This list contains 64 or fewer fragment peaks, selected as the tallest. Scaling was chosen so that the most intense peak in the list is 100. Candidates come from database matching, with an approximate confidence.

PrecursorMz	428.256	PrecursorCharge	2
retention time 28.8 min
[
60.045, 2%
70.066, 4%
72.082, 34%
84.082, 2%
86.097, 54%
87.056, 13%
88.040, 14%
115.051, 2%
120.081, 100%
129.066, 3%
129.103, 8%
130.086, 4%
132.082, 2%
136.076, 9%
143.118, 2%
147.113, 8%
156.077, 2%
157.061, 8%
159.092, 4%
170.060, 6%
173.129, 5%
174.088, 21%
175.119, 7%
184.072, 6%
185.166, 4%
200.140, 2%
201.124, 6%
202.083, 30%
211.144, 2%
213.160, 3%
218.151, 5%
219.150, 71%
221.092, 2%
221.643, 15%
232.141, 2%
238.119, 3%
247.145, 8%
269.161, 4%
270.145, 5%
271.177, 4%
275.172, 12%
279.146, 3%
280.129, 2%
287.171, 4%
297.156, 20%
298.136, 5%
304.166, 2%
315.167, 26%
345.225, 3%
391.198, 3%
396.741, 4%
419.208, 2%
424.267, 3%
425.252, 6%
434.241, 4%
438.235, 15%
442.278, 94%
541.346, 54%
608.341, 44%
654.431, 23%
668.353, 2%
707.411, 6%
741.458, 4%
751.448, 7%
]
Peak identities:
Imm-S	60.05
Imm-P	70.07
Imm-V	72.08
Imm-L/I	86.10
a1	87.06
internal SI-CO	173.13
a2	174.09
y1	175.12
b2-H2O	184.07
internal IV-CO	185.17
internal SI	201.12
b2	202.08
internal PL	211.14
internal IV	213.16
y4(2+)	221.64
y2	232.14
y5(2+)	271.18
a3	287.17
b3-H2O	297.16
b3	315.17
y3	345.23
y4-H2O	424.27
y4-NH3	425.25
y4	442.28
y5	541.35
y6	654.43
y7	741.46
Sequence: NSIVPLGR
Probability correct: 99%
Modified residues: none
Molecular formula: C37H66N12O11
Bonds covered: 7 of 7
From protein: Alpha/beta fold hydrolase (GPY51_15390, A0A6L9JR79)
Location: 185-192
Protein's organism: Photorhabdus laumondii
Precursor neutral mass: 854.497 Da

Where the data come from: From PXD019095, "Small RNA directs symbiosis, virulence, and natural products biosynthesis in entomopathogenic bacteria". This sample is of Photorhabdus laumondii origin. Proteins were cut into peptides with trypsin. The mass spectrometer used for acquisition was Q Exactive.